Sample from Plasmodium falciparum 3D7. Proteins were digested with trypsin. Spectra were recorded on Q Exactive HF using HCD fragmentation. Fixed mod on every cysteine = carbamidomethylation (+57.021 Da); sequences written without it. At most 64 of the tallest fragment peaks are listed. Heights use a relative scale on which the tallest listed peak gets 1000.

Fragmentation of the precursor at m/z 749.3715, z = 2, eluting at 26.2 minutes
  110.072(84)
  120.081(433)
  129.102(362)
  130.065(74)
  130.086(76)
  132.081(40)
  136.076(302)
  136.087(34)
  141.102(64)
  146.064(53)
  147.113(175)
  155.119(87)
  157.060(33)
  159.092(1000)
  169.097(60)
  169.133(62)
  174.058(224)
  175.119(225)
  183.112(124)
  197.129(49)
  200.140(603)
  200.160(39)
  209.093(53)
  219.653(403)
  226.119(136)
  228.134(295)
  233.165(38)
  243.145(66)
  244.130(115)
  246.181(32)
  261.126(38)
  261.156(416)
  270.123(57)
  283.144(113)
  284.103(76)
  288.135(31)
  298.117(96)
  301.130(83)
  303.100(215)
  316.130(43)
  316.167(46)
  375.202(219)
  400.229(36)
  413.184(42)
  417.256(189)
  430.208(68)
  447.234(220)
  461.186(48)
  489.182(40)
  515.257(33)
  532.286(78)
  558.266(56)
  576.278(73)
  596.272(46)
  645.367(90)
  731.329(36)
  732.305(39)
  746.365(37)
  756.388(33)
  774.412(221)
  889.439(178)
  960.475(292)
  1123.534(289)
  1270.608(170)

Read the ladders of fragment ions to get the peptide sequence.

Precursor record: m/z 749.3715 | charge 2+ | neutral mass 1496.728 Da.

The y ions, taken from the C-terminus, build up from water plus a proton (19.018):
y1 175.119: +156.101 = R
y3 417.256: +242.137 = tentatively E + L/I, or K + N, order unknown
y4 532.286: +115.030 = D
y5 645.367: +113.081 = L/I
y6 774.412: +129.045 = E
y7 889.439: +115.027 = D
y8 960.475: +71.036 = A
y9 1123.534: +163.059 = Y
y10 1270.608: +147.074 = F
From: last y ion; to: whole peptide (MH+); difference: 227.13 = tentatively A + R, or L/I + N, or Q + V, order unknown

Take a proton (1.007) as the start and read the b series from the N-terminus:
b2 228.134: +227.127 = tentatively A + R, or L/I + N, or Q + V, order unknown
b3 375.202: +147.068 = F

Sequence with mass gaps: [227.127]FYADELD[242.137]R. L is written for L/I.

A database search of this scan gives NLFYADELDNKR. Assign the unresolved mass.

The gap of 227.127 is NL, calculated 227.127.
The gap of 242.137 is NK, calculated 242.138.
The peptide's calculated mass is 1496.726 Da.

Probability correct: 99%
Labelled peaks: Imm-F = 120.08 | Imm-Y = 136.08 | y1 = 175.12 | a2 = 200.14 | b2 = 228.13 | NK internal = 243.15 | b3 = 375.20 | y3-NH3 = 400.23 | y3 = 417.26 | y4-NH3 = 515.26 | y4 = 532.29 | y5 = 645.37 | y6 = 774.41 | y7 = 889.44 | y8 = 960.48 | y9 = 1123.53 | y10 = 1270.61